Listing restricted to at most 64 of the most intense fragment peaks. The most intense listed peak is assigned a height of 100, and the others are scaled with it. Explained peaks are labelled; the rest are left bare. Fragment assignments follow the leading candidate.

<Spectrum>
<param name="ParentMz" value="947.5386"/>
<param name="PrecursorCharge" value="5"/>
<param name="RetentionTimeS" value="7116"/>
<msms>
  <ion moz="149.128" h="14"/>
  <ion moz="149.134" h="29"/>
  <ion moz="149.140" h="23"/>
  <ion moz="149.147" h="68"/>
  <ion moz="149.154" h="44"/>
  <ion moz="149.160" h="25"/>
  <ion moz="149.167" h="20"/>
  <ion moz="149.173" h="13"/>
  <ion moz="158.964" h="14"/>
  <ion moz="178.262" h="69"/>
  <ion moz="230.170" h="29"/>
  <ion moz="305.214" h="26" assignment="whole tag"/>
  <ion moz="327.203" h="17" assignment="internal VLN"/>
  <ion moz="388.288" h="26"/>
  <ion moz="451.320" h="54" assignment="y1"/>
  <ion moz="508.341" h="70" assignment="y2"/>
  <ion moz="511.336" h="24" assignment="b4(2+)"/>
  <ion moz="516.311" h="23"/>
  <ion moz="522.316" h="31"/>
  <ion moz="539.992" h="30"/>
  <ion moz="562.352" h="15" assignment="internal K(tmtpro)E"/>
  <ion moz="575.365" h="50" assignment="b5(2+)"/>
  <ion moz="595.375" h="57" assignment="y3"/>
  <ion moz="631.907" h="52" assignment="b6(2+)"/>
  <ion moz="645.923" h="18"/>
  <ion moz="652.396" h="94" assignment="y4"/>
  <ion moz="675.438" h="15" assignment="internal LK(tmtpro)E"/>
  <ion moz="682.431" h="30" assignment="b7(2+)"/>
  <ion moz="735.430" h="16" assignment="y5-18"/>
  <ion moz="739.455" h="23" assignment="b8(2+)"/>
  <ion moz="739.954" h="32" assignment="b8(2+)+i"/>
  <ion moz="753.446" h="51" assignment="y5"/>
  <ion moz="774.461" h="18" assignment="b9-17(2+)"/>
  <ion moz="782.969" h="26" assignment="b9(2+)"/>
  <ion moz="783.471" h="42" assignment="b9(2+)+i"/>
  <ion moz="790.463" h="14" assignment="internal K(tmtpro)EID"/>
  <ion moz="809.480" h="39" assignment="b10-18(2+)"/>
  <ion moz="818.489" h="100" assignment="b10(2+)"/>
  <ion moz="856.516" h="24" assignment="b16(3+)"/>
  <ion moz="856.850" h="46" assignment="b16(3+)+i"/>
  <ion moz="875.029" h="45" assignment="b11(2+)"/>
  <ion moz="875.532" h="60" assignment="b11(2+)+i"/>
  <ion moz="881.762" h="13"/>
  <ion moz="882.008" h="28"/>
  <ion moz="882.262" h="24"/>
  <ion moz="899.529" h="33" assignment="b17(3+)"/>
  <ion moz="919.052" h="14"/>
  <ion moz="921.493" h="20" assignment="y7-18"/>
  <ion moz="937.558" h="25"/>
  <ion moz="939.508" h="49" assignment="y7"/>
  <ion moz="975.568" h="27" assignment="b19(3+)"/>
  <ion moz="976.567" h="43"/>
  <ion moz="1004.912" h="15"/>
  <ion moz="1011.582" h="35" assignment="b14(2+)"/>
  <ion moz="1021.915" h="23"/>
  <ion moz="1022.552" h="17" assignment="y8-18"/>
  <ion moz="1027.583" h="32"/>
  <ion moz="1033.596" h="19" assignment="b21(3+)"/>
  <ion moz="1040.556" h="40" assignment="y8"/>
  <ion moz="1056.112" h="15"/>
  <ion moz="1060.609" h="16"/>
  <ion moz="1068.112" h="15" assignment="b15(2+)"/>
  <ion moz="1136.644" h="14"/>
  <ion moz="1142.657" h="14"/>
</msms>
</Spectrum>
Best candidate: (tmtpro)-K(tmtpro)GNIQLTNSAISDALK(tmtpro)EIDSSVLNVAVTGETGSGK(tmtpro) [almost certain]
Modified residues: a TMTpro tag on the N-terminus, a TMTpro tag on K1, a TMTpro tag on K16 and a TMTpro tag on K35 | Intensity explained: 63% | Bonds covered: 21 of 34 | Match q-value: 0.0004 | Protein match: Interferon-inducible GTPase 1 (Iigp1, Q9QZ85) | Protein positions: 48-82 | Species: Mus musculus

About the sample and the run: The specimen is from Mus musculus. Sample conditions: material: heart. The digesting enzyme was trypsin. Acquired on Orbitrap Fusion Lumos with HCD.